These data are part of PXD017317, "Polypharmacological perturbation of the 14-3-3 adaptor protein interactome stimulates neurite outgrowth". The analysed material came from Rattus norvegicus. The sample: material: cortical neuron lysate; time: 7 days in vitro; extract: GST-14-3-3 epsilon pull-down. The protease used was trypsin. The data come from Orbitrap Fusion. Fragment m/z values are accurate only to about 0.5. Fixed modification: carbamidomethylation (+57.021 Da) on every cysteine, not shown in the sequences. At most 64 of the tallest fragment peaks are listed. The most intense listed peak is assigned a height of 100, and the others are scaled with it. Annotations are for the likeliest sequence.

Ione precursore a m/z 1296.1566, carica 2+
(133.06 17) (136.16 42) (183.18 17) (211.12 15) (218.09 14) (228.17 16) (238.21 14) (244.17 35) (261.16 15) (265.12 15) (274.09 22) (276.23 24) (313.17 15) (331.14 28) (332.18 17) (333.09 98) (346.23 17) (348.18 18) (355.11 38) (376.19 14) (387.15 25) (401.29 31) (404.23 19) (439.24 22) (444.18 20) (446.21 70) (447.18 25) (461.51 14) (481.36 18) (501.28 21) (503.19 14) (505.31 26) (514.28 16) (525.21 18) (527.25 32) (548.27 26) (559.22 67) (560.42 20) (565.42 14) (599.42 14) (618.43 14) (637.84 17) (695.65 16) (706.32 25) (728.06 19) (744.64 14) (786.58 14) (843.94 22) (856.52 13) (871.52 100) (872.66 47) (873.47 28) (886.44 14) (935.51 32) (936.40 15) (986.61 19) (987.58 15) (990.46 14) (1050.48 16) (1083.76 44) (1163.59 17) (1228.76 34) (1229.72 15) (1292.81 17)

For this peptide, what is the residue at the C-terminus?
R, that is, arginine.

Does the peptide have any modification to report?
Yes, the peptide bears oxidation on M17.

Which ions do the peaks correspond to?
276.23 y2+, 404.23 y3+, 505.31 y4+, 618.43 y5+, 935.51 y8+, 1050.48 y9+, 1163.59 y10+, 333.09 b3+, 446.21 b4+, 559.22 b5+, 706.32 b6+, 990.46 b9+, 447.18 b4+ isotope, 936.40 y8+ isotope

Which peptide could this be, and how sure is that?
- DGCLLFGQVPLVEIDGM[+15.9949]LLTQTR (fairly confident, 90%)